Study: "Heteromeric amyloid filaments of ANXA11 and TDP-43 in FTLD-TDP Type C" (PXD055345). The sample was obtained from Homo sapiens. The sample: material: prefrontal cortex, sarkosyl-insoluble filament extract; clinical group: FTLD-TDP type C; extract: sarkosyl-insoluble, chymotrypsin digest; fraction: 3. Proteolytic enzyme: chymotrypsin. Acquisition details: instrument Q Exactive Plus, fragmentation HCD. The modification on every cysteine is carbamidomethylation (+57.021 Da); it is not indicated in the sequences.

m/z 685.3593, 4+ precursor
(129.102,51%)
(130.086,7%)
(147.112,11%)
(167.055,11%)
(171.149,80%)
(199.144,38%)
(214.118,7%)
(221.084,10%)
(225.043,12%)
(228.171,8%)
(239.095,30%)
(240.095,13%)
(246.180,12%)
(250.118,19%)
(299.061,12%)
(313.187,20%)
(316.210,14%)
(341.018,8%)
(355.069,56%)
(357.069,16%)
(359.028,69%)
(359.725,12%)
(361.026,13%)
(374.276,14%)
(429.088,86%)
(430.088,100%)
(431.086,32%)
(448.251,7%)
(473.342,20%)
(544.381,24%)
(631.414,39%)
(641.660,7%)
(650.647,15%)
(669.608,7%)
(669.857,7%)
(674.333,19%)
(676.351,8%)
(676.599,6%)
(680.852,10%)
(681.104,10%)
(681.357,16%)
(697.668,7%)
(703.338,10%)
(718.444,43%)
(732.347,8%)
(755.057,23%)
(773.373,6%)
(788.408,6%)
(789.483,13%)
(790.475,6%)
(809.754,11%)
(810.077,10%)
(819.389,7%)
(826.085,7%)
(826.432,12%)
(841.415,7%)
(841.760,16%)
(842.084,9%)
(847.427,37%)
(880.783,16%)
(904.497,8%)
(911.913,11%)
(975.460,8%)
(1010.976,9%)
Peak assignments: 147.112 is y1; 246.180 is y2; 374.276 is y3; 473.342 is y4; 544.381 is y5; 631.414 is y6; 316.210 is y6(2+); 718.444 is y7; 359.725 is y7(2+); 789.483 is y8; 904.497 is y9; 641.660 is y17(3+); 755.057 is y20(3+); 847.427 is y22(3+); 199.144 is b2; 313.187 is b3; 448.251 is b11(3+); 975.460 is b16(2+); 650.647 is b16(3+); 1010.976 is b17(2+); 674.333 is b17(3+); 703.338 is b18(3+); 732.347 is b19(3+); 129.102 is y1-H2O; 130.086 is y1-NH3; 228.171 is y2-H2O; 171.149 is a2; 680.852 is prec-H2O(4+); 681.104 is prec-NH3(4+); 214.118 is int(VN); 681.357 is prec-NH3(4+) iso1
Assignment: VVNYPKDNKRKM(ox)DETDASSAVKVK (firm, 98%)
Monoisotopic mass: 2737.4069 Da
Mass error: +0.4 ppm
Intensity explained: 48%
From protein: TAR DNA-binding protein 43 (TARDBP, Q13148)
Residues: 74-97